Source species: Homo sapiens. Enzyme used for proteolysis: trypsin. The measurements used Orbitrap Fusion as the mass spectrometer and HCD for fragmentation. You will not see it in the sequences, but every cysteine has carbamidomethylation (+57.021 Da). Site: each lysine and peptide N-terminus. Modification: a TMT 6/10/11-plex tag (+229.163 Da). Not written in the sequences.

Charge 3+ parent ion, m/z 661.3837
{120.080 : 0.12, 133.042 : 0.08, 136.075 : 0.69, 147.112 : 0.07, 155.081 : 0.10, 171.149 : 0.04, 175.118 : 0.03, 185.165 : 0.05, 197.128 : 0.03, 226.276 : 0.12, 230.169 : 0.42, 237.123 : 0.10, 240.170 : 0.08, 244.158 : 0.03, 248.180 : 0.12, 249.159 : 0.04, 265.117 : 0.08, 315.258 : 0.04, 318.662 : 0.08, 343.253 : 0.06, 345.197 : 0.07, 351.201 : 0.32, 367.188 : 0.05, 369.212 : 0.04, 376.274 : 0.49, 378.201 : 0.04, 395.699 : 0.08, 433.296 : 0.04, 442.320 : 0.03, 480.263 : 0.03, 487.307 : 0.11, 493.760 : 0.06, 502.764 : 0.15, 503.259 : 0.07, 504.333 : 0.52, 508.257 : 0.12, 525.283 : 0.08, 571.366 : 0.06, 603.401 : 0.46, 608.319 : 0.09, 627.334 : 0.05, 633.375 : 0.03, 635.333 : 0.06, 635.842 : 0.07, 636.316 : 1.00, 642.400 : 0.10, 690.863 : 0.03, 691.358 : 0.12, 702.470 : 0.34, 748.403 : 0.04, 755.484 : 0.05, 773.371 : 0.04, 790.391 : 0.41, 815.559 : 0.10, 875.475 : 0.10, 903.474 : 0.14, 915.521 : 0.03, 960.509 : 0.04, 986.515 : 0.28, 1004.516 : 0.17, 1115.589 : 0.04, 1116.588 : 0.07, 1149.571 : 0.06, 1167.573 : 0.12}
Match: DYQPGITYIVVQK [confident]
PTMs: only the fixed ones
Formula: C87[13C]8H150N18[15N]2O25
Error: +0.1 ppm
Share of listed intensity explained: 69%
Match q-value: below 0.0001
Residues whose order the peaks leave open: P4-G5
Fragment assignments:
imm Y	136.075
int PG	155.081
whole tag	230.169
int TY-CO	237.123
y2-NH3^2	244.158
int TY	265.117
b1	345.197
int PGIT	369.212
y1	376.274
int ITY	378.201
a2	480.263
y2-NH3	487.307
y2	504.333
b2	508.257
y3	603.401
a3	608.319
b3	636.316
y4	702.470
b5-NH3	773.371
b5	790.391
y5	815.559
a6	875.475
b6	903.474
b7-H2O	986.515
b7	1004.516
b8-H2O	1149.571